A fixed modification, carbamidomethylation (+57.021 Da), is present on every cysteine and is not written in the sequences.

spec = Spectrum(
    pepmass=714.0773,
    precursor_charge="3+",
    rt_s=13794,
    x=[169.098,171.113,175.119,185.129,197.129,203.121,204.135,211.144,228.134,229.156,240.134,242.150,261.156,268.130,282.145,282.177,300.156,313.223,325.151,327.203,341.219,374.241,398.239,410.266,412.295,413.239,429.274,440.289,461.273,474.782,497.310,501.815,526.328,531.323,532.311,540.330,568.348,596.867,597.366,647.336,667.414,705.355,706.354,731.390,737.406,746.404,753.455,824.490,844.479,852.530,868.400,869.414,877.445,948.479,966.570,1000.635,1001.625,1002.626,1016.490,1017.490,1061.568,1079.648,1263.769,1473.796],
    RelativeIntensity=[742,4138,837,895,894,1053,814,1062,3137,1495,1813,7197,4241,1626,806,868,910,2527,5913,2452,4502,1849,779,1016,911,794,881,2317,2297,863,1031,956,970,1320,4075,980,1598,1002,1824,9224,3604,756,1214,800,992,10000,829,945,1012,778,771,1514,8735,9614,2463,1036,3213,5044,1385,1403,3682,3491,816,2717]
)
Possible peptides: {"GIAVVQVPTTLLAM[Oxidation]VDAAIGGK": "firm"}
Backbone bonds with an ion: 13 of 21 | Neutral mass: 2139.210 Da
Ions assigned: 171.113 b2; 185.129 int. IA; 197.129 int. VP; 204.135 y2; 228.134 int. VQ; 242.150 b3; 261.156 y3; 282.145 int. PTT-H2O; 300.156 int. PTT; 313.223 a4; 327.203 int. VVQ; 341.219 b4; 374.241 y4; 398.239 int. AVVQ; 412.295 a5; 413.239 int. PTTL; 429.274 int. TTLL; 440.289 b5; 526.328 int. PTTLL; 568.348 b6; 667.414 b7; 737.406 y15²⁺; 877.445 y9; 948.479 y10; 966.570 b10; 1061.568 y11; 1079.648 b11; 1263.769 b13; 1473.796 y15

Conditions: Digestion enzyme: trypsin. Spectra from Q Exactive, fragmentation method HCD.